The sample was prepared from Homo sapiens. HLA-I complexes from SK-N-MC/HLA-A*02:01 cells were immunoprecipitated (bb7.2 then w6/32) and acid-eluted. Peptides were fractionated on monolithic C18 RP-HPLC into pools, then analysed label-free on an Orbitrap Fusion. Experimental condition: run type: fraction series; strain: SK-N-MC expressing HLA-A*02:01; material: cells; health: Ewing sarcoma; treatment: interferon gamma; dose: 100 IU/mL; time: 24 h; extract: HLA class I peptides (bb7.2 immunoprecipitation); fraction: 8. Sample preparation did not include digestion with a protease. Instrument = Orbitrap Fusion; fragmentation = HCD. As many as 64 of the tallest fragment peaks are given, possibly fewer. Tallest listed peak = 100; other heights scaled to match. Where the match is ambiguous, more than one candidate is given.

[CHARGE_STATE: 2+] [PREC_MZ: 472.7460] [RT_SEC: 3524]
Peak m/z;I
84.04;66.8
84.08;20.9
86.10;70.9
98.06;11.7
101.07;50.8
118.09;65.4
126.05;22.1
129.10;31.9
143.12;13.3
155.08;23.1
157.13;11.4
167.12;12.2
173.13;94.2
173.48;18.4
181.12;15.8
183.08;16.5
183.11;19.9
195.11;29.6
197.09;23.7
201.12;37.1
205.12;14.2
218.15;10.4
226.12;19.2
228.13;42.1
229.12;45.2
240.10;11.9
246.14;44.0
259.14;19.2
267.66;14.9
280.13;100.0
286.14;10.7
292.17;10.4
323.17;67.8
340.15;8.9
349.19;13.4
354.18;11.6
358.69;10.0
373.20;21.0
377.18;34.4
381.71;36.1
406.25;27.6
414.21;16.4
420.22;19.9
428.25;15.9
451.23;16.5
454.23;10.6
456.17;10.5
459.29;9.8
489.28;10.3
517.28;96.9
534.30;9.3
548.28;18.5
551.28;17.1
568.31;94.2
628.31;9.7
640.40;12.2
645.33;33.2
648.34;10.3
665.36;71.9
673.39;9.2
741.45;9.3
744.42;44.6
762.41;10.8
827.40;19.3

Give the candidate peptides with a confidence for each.
[-17.0265]-QAPPPPQQV
Reliability: 0.99
Could also be: n/a

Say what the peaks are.
y(1) 118.09, y(2) 246.14, y(5) 568.31, y(6) 665.36, y(7) 762.41, b(2) 183.08, b(3) 280.13, b(4) 377.18, b(8) 827.40, y(2)-H2O 228.13, y(2)-NH3 229.12, y(4)-NH3 454.23, y(5)-NH3 551.28, y(6)-NH3 648.34, a(1) 84.04, a(2) 155.08, a(4) 349.19, int(PPP) 292.17, int(PPQ) 323.17, int(PQQ) 354.18, int(PPPQ) 420.22, int(PPQQ) 451.23, int(PPPPQ) 517.28, int(PPPQQ) 548.28, int(PPPPQQ) 645.33, immonium Q 101.07

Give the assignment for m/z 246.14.
Peak at m/z 246.14, assigned y(2): the last 2 residues (QV), charge 1+.